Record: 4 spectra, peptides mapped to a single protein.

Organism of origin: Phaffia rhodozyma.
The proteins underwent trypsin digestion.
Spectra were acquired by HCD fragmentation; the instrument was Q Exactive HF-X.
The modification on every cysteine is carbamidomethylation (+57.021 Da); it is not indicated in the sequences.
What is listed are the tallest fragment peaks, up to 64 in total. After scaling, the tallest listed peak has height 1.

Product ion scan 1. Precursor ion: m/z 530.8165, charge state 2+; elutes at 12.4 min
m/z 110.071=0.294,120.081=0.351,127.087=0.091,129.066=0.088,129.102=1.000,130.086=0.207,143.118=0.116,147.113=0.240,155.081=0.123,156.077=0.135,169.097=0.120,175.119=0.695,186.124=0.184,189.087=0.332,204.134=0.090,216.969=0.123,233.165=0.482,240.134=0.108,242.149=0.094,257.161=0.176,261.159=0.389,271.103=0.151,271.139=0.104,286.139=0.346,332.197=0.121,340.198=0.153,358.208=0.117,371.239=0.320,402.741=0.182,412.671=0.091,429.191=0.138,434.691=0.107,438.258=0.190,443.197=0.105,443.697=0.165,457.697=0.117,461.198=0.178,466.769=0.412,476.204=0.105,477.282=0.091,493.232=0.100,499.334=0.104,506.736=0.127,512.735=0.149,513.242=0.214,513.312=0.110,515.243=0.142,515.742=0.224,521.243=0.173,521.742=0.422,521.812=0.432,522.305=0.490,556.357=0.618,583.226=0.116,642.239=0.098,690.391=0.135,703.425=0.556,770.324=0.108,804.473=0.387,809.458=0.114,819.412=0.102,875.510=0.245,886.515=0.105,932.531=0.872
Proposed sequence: KGATFGKPVR, firm
Peak labels: Imm-F (120.081); int. GA (129.066); b2-NH3 (169.097); y1 (175.119); b2 (186.124); b3-NH3 (240.134); b3 (257.161); b4-H2O (340.198); b4 (358.208); y3 (371.239); y7(2+) (402.741); y8(2+) (438.258); y9(2+) (466.769); y4 (499.334); precursor-H2O(2+) (521.812); precursor-NH3(2+) (522.305); y5 (556.357); b7 (690.391); y6 (703.425); y7 (804.473); y8 (875.510); b9 (886.515); y9 (932.531)

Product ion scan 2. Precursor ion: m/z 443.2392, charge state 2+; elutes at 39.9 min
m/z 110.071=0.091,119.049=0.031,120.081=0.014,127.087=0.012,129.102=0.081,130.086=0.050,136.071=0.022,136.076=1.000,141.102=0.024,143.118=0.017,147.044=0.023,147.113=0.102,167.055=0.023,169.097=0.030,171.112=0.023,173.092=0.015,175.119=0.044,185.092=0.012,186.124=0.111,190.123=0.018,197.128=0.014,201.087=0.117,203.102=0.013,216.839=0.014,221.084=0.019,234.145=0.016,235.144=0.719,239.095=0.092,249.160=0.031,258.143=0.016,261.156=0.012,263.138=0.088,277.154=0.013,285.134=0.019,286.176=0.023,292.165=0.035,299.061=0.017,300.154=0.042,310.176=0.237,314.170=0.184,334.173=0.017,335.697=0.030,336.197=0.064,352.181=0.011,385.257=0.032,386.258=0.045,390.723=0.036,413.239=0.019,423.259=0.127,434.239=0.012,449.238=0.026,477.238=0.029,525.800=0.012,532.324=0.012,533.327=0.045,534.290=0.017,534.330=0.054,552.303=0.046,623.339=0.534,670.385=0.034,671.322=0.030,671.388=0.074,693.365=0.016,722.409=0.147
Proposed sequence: YVAELYK, firm
Peak labels: y1-H2O (129.102); y1-NH3 (130.086); Imm-Y (136.076); int. VA-CO (143.118); y1 (147.113); int. VA (171.112); int. AE-CO (173.092); int. AE (201.087); a2 (235.144); int. LY-CO (249.160); b2 (263.138); int. LY (277.154); y2-H2O (292.165); int. VAE (300.154); y2 (310.176); int. AEL (314.170); b3 (334.173); int. VAEL (413.239); y3 (423.259); int. AELY (477.238); y4-H2O (534.290); y4 (552.303); y5 (623.339); y6 (722.409)

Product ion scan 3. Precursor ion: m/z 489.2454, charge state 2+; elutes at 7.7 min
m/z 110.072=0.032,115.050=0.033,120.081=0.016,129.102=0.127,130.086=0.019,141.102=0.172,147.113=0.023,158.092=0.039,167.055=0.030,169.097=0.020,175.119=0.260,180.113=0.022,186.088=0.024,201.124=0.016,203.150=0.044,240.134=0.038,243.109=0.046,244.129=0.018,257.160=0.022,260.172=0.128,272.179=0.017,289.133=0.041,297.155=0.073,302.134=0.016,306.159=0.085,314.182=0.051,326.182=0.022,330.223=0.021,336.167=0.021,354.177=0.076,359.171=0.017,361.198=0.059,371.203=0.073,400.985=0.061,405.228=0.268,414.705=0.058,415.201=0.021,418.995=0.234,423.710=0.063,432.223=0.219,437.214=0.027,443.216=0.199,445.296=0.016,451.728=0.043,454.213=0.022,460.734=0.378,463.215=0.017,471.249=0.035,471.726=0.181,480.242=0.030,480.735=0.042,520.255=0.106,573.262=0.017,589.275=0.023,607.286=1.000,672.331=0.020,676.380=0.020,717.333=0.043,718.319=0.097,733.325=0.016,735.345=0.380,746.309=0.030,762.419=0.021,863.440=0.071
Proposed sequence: K[+114.0429]QSDVMR, firm
Peak labels: y1-NH3 (158.092); y1 (175.119); y2-NH3 (289.133); int. SDV (302.134); y2 (306.159); b2-NH3 (354.177); y6-H2O(2+) (359.171); b2 (371.203); y3 (405.228); precursor-H2O(2+) (480.242); precursor-NH3(2+) (480.735); y4 (520.255); b4 (573.262); y5-H2O (589.275); y5 (607.286); b5 (672.331); y6-H2O (717.333); y6-NH3 (718.319); y6 (735.345)

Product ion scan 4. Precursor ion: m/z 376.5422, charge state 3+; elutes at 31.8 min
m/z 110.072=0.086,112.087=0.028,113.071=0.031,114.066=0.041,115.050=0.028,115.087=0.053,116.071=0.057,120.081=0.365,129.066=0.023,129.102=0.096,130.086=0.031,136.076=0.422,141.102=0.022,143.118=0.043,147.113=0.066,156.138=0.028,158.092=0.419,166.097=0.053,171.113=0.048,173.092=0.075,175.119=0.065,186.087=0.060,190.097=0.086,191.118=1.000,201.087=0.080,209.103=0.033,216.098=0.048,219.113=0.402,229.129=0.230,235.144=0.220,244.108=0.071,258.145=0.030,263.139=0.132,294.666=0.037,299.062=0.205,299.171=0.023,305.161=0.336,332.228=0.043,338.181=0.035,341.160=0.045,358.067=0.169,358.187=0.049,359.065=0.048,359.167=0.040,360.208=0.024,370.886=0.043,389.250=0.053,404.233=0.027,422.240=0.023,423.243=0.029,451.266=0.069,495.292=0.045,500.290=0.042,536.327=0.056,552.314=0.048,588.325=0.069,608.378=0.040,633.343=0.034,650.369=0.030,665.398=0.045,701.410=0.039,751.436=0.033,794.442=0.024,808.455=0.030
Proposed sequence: YVAELYK[+114.0429]K, firm
Peak labels: y1-H2O (129.102); y1-NH3 (130.086); Imm-Y (136.076); y1 (147.113); a2 (235.144); b2 (263.139); y2 (389.250); y3 (552.314); y4 (665.398); y5 (794.442)

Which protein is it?
Ribosomal protein L15 (A0A0F7SEZ5).

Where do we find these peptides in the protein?
YVAELYK (6-12), YVAELYKK (6-13), KQSDVMR (14-20), KGATFGKPVR (77-86).

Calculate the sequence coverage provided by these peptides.
25 of 201 residues covered (12%).